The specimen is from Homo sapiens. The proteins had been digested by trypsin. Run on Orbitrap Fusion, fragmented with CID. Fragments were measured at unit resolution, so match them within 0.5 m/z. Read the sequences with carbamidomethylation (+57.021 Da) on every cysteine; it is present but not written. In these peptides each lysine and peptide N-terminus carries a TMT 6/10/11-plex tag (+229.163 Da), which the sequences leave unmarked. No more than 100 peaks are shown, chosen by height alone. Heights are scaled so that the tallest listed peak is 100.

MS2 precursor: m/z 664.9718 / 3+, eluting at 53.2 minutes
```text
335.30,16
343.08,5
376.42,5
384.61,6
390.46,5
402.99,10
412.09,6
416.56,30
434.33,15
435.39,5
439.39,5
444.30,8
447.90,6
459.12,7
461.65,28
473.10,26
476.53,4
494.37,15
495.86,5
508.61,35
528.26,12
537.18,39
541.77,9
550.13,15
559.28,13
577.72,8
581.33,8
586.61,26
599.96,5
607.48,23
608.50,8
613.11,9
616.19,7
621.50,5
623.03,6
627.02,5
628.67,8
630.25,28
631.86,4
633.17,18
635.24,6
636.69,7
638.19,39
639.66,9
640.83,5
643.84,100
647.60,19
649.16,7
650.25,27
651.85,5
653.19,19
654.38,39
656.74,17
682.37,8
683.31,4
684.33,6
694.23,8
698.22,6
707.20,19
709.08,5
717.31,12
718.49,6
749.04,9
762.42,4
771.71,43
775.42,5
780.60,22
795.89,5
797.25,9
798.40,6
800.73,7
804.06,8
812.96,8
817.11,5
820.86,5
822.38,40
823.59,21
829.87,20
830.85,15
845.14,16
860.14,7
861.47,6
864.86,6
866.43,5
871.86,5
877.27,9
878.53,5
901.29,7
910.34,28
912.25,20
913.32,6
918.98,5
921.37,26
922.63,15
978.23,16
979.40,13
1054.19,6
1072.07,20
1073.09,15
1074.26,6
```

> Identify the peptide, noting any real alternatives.
TYISQVCDDTM(+15.99)VCR
Probability correct: 0.99

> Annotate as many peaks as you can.
822.38 [b5], 537.18 [y8++], 650.25 [y10++], 586.61 [y9++], 921.37 [b6], 780.60 [b11++], 829.87 [b12++], 912.25 [y7], 494.37 [b2], 434.33 [y3], 797.25 [y6], 581.33 [y4], 694.23 [b4], 913.32 [y7 M+1], 798.40 [y6 M+1], 435.39 [y3 M+1]

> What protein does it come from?
Armadillo repeat-containing X-linked protein 1 (ARMCX1, Q9P291), residues 286 to 299.

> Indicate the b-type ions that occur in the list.
b2, b4, b5, b6, b11 and b12.

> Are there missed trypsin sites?
Missed cleavages: none.